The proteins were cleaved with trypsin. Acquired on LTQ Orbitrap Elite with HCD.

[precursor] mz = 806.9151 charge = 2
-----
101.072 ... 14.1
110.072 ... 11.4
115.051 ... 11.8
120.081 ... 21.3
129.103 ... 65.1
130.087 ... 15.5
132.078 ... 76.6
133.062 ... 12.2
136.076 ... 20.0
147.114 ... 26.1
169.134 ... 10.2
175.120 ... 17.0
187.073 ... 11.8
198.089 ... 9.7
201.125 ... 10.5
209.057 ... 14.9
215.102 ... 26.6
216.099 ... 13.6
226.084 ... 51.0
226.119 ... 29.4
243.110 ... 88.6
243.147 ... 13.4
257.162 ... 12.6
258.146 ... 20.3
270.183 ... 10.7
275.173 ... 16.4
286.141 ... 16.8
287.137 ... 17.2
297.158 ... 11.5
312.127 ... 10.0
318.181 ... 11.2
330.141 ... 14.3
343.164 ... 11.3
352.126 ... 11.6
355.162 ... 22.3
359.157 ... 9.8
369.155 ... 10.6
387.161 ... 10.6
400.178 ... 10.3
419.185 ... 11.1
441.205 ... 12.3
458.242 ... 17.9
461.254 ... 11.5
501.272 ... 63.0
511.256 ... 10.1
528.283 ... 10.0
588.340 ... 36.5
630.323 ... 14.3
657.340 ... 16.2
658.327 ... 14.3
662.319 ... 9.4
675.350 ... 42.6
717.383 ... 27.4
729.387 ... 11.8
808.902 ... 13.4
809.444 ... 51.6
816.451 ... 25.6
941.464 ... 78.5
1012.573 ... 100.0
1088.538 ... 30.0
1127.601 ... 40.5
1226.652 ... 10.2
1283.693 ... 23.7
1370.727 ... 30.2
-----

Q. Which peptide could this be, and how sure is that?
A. NQSGVDPVVESPTGVK, confident

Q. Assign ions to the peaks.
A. 147.114 = y1 | 588.340 = y6 | 717.383 = y7 | 816.451 = y8 | 1012.573 = y10 | 1127.601 = y11 | 1283.693 = y13 | 1370.727 = y14 | 243.110 = b2 | 330.141 = b3 | 387.161 = b4 | 129.103 = y1-H2O | 130.087 = y1-NH3 | 226.084 = b2-NH3 | 369.155 = b4-H2O | 258.146 = internal TGV | 286.141 = internal SPT | 343.164 = internal SPTG | 359.157 = internal SGVD | 101.072 = imm Q

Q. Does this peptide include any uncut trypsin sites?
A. Missed sites: 0.